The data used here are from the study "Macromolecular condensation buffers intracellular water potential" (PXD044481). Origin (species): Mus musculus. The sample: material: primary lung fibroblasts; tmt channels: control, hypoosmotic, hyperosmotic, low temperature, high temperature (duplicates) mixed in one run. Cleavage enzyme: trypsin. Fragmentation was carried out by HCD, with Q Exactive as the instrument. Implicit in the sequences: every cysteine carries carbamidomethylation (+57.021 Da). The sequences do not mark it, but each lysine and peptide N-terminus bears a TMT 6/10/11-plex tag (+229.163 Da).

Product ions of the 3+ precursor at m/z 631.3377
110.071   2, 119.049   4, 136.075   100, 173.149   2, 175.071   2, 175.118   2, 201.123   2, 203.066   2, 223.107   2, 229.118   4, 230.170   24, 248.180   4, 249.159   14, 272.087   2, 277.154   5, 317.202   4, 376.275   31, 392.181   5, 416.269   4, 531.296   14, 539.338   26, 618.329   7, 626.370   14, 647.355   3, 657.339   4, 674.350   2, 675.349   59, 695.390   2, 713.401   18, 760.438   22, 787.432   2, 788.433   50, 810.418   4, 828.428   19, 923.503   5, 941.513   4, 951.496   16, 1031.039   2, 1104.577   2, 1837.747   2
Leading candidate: SVDSGIYLDSSYK
Est. probability: 99%
Mods: only the fixed ones | Chemical formula: C79[13C]8H136N16[15N]2O28 | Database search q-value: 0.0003 | Measured neutral mass: 1890.991 Da | Order not fixed by the main ion series: none
Ions assigned:
mz,ion
376.28,y1
539.34,y2
626.37,y3
713.40,y4
828.43,y5
941.51,y6
1104.58,y7
317.20,b1
416.27,b2
531.30,b3
618.33,b4
675.35,b5
788.43,b6
951.50,b7
695.39,y4-H2O
810.42,y5-H2O
923.50,y6-H2O
657.34,b5-H2O
647.36,a5
760.44,a6
175.07,internal-SS
201.12,internal-LD-CO
203.07,internal-DS
229.12,internal-LD
249.16,internal-IY-CO
277.15,internal-IY
392.18,internal-YLD
136.08,immonium Y
230.17,whole tag